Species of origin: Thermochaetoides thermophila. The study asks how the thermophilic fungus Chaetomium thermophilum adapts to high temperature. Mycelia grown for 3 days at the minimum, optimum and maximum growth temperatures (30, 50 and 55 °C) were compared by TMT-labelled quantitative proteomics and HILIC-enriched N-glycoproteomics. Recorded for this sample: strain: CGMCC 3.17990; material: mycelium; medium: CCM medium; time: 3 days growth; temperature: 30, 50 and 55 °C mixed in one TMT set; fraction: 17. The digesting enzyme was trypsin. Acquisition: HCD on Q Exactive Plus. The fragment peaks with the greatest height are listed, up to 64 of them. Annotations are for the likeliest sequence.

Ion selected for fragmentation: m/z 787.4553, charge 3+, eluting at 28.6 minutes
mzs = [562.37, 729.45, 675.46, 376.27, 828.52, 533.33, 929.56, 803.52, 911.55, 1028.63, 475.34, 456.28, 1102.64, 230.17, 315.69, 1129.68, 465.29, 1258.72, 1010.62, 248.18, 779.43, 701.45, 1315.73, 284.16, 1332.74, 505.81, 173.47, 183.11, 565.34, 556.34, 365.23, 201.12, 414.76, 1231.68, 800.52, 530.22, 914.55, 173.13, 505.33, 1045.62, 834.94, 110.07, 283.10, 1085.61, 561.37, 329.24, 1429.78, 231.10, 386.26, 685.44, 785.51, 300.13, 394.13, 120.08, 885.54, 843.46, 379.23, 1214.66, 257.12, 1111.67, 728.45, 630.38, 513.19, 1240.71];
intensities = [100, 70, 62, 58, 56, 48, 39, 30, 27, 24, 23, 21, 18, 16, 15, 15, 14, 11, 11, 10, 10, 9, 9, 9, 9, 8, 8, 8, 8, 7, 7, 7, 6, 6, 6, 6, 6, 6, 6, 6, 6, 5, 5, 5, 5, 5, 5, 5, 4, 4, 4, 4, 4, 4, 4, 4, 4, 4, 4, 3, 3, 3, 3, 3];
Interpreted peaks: 376.27 y(1) | 475.34 y(2) | 562.37 y(3) | 675.46 y(4) | 803.52 y(5) | 1045.62 y(7) | 1102.64 y(8) | 1231.68 y(9) | 1332.74 y(10) | 329.24 b(1) | 386.26 b(2) | 533.33 b(3) | 630.38 b(4) | 729.45 b(5) | 828.52 b(6) | 929.56 b(7) | 1028.63 b(8) | 1129.68 b(9) | 1258.72 b(10) | 1429.78 b(12) | 785.51 y(5)-H2O | 914.55 y(6)-NH3 | 1085.61 y(8)-NH3 | 1214.66 y(9)-NH3 | 911.55 b(7)-H2O | 1010.62 b(8)-H2O | 1111.67 b(9)-H2O | 1240.71 b(10)-H2O | 505.33 a(3) | 701.45 a(5) | 800.52 a(6) | 173.13 internal-VT-CO | 183.11 internal-VT-H2O | 201.12 internal-VT | 231.10 internal-TE | 257.12 internal-QQ | 300.13 internal-GNQ | 120.08 Imm-F | 230.17 intact tag
Peptide matches: {"(+229.16)-VGFPVVTVTEGNQQISVK(+229.16)": "99%"}
Mods: a TMT 6/10/11-plex tag on the N-terminus and a TMT 6/10/11-plex tag on K18
Molecular formula: C101[13C]8H180N24[15N]2O31
Theoretical neutral mass: 2359.3517 Da
Matched intensity: 80%
Bond coverage: 17 of 17
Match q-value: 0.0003
From protein: Aminopeptidase (CTHT_0020550, G0S3C8)
Residues: 467-484
Protein's organism: Chaetomium thermophilum
Neutral mass: 2359.344 Da
Order not shown by the fragments: none